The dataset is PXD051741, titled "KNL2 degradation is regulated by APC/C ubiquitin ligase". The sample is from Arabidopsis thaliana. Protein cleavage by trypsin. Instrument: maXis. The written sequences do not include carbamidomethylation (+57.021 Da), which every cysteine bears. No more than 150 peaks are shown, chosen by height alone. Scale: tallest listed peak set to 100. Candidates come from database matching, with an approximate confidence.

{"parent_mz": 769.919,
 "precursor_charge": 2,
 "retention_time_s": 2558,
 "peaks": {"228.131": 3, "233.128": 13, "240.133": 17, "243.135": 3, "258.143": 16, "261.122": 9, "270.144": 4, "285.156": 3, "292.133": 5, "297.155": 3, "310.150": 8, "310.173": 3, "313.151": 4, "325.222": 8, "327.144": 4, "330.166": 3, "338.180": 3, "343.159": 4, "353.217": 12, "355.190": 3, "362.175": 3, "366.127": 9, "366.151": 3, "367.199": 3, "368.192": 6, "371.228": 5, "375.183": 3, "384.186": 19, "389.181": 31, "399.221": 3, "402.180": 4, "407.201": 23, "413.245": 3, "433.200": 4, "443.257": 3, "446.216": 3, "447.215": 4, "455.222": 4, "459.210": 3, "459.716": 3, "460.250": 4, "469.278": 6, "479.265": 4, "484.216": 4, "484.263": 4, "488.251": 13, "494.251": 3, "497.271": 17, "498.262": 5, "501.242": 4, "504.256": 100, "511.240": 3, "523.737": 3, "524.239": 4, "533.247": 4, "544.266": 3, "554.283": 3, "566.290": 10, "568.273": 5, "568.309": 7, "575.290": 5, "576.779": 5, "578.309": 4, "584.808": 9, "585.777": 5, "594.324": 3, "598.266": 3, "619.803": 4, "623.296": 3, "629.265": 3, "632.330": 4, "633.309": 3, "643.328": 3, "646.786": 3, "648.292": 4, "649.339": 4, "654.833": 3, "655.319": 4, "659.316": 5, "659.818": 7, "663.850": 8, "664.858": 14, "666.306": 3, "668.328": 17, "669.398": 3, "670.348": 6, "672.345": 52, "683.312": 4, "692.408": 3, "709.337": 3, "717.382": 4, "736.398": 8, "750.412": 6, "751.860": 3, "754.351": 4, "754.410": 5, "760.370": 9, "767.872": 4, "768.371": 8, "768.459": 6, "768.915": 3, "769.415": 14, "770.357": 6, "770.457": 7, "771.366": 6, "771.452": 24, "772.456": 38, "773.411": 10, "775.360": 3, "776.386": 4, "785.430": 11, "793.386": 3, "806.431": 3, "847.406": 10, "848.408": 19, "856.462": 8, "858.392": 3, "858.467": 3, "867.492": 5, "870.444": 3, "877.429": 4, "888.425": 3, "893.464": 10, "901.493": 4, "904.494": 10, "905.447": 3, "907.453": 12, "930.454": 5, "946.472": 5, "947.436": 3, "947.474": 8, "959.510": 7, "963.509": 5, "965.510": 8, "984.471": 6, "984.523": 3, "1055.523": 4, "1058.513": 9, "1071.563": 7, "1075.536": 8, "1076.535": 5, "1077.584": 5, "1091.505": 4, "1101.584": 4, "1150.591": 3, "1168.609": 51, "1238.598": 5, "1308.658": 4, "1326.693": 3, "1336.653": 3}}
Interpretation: AVSLPSQALPAPPPGH
Conf.: 0.99
Could also be: none
Modified residues: none
Molecular formula: C70H111N19O20
Monoisotopic mass: 1537.8253 Da
Matched intensity: 35%
Backbone bonds with an ion: 11 of 15
Order not shown by the fragments: A1-S3, P14-H16
Explained peaks: 310.150 = y3, 407.201 = y4, 504.256 = y5, 575.290 = y6, 672.345 = y7, 785.430 = y8, 856.462 = y9, 984.523 = y10, 1071.563 = y11, 1168.609 = y12, 584.808 = y12²⁺, 258.143 = b3, 371.228 = b4, 754.410 = b8, 867.492 = b9, 1150.591 = y12-H2O, 240.133 = b3-H2O, 353.217 = b4-H2O, 736.398 = b8-H2O, 313.151 = int. PSQ, 384.186 = int. PSQA, 497.271 = int. PSQAL, 594.324 = int. PSQALP